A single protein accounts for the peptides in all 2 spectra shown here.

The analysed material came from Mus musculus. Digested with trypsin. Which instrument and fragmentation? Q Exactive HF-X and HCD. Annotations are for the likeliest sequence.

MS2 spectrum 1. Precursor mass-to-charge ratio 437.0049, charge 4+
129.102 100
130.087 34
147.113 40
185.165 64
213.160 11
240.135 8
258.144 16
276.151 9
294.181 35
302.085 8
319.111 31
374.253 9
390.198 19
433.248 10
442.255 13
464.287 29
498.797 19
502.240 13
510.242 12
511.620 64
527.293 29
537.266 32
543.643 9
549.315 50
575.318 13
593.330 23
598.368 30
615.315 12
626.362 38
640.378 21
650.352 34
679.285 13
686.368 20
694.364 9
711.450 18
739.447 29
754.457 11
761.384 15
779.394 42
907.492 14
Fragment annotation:
147.113	y1 +K
390.198	y3 +NE
537.266	y4 +F
650.352	y5 +L
779.394	y6 +E
907.492	y7 +K
511.620	y12+++
549.315	y13+++ +I
213.160	b2 +VI
739.447	b6
129.102	y1-H2O
130.087	y1-NH3
258.144	y2-H2O
761.384	y6-H2O
185.165	a2
711.450	a6
527.293	internal-LREQ
Rank 1: VILREQVKELFNEK
Estimated confidence: high

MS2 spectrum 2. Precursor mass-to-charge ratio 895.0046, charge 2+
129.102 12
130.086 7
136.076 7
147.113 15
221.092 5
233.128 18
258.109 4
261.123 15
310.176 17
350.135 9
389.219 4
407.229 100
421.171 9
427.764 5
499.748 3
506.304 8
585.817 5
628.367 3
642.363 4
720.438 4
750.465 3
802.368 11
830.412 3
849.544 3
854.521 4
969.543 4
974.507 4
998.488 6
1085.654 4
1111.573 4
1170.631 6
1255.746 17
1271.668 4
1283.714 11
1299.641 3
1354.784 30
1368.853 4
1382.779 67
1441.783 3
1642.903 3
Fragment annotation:
147.113	y1 +K
310.176	y2 +Y
407.229	y3 +P
506.304	y4 +V
1085.654	y9
1255.746	y11 +GL
1368.853	y12 +L
720.438	y13++ +A
221.092	b2 +YG
350.135	b3 +E
421.171	b4 +A
974.507	b9
1170.631	b11 +PV
585.817	b11++
1283.714	b12 +L
642.363	b12++
1382.779	b13 +V
1642.903	b15 +PY
129.102	y1-H2O
130.086	y1-NH3
389.219	y3-H2O
1354.784	a13
233.128	internal-PY-CO
258.109	internal-GEA
261.123	internal-PY
136.076	imm(Y)
Rank 1: YGEALGLNRPVLVPYK
Estimated confidence: high

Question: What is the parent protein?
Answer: General transcription factor II-I repeat domain-containing protein 1 (Gtf2ird1, Q9JI57).

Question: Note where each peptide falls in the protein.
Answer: VILREQVKELFNEK (812-825), YGEALGLNRPVLVPYK (826-841).

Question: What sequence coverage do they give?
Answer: 30 of 1104 amino acid residues (3%).